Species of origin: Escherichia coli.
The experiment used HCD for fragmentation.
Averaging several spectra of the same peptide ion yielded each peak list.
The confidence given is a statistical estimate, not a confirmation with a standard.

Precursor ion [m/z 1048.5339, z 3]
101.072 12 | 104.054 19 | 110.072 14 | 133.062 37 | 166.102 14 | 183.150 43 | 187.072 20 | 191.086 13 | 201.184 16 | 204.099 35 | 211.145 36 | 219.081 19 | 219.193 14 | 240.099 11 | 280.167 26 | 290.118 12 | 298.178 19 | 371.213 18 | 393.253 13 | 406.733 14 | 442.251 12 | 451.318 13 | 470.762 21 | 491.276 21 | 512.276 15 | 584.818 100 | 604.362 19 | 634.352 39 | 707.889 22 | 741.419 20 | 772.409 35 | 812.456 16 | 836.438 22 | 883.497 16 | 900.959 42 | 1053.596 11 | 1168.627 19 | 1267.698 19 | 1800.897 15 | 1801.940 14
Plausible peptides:
#1 [iTRAQ8plex]-GEIHAAGLDVFEQEPLSVDSPLLSMAN (firm)
PTMs: an iTRAQ 8-plex tag on the N-terminus; Calculated monoisotopic mass: 3142.5799 Da; Cleavages seen: 15 of 26
Annotated peaks:
101.072 12 <Imm-Q> | 104.054 19 <Imm-M> | 110.072 14 <Imm-H> | 133.062 37 <y1> | 166.102 14 <none> | 183.150 43 <internal PL-CO> | 187.072 20 <y2-NH3> | 191.086 13 <internal SM-CO> | 201.184 16 <none> | 204.099 35 <y2> | 211.145 36 <internal PL> | 219.081 19 <internal SM> | 219.193 14 <none> | 240.099 11 <none> | 280.167 26 <internal PLS-H2O> | 290.118 12 <internal SMA> | 298.178 19 <internal PLS> | 371.213 18 <b4^2> | 393.253 13 <none> | 406.733 14 <b5^2> | 442.251 12 <b6^2> | 451.318 13 <none> | 470.762 21 <b7^2> | 491.276 21 <b2> | 512.276 15 <internal PLSVD> | 584.818 100 <b9^2> | 604.362 19 <b3> | 634.352 39 <b10^2> | 707.889 22 <b11^2> | 741.419 20 <b4> | 772.409 35 <b12^2> | 812.456 16 <b5> | 836.438 22 <b13^2> | 883.497 16 <b6> | 900.959 42 <b14^2> | 1053.596 11 <b8> | 1168.627 19 <b9> | 1267.698 19 <b10> | 1800.897 15 <b14> | 1801.940 14 <none>